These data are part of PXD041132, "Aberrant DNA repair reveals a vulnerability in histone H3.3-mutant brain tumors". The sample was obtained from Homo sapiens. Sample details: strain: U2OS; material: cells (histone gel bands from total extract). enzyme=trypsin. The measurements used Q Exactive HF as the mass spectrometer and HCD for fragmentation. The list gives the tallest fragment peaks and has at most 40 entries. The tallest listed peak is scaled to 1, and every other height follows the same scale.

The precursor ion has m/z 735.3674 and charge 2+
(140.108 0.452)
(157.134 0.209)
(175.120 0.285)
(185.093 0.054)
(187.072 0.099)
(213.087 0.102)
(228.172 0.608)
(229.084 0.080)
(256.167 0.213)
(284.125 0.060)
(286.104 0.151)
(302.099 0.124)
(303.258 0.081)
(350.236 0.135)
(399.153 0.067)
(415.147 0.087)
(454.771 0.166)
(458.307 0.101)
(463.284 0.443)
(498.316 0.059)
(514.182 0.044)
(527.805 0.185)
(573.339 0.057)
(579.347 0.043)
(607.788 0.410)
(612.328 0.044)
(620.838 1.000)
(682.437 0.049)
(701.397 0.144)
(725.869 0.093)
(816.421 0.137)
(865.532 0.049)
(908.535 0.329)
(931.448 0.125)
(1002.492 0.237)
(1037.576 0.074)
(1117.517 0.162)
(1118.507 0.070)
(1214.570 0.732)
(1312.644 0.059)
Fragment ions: 175.120 = y1 +R, 458.307 = y3 +VK(+56.03), 573.339 = y4 +D, 701.397 = y5 +Q, 816.421 = y6 +D, 931.448 = y7 +D, 1002.492 = y8 +A, 1117.517 = y9 +D, 1214.570 = y10 +P, 607.788 = y10++, 256.167 = b2 +K(+56.03)A, 157.134 = a1, 228.172 = a2, 185.093 = PD-CO internal, 187.072 = DA internal, 213.087 = PD internal, 284.125 = APD internal, 302.099 = DAD internal, 399.153 = PDAD internal, 514.182 = PDADD internal
Ranking:
1. K(+56.03)APDADDQDVK(+56.03)R (85%)
Modifications: propionylation on K1 and propionylation on K11
Chemical formula: C61H100N18O24
Calculated mass: 1468.7158 Da
Species: Homo sapiens
Precursor neutral mass: 1468.720 Da
Residues the ladder does not order: K1-A2, V10-K11